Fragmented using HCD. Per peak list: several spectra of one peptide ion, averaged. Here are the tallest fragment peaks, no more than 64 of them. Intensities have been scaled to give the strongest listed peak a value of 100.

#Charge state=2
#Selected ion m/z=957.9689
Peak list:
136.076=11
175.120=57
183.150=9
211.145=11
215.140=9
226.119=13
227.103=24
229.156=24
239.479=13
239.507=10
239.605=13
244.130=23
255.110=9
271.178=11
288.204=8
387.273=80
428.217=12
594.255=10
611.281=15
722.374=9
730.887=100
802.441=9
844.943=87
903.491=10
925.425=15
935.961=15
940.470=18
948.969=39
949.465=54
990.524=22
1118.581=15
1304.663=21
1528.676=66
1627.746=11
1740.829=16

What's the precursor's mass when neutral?
Neutral mass = 2 × (m/z − 1.00728) = 1913.923 Da.

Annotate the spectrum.
y1 +R 175.12
y2 +L 288.20
y3 +V 387.27
y7 802.44
y8 +T 903.49
y9 +S 990.52
y10 +Q 1118.58
y11 +W 1304.66
y12^2 +R 730.89
y14^2 +ID 844.94
b5 611.28
b7 +WQ 925.43
b13 1528.68
b14 +V 1627.75
b15 +L 1740.83
y2-NH3 271.18
y12-NH3^2 722.37
b5-NH3 594.26
prec-H2O^2 948.97
prec-NH3^2 949.47
int. VNDV 428.22

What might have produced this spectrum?
Q(-17.03)DIDRWQSTSVNDVLR
Confidence: secure

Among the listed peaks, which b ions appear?
b5, b7, b13, b14 and b15.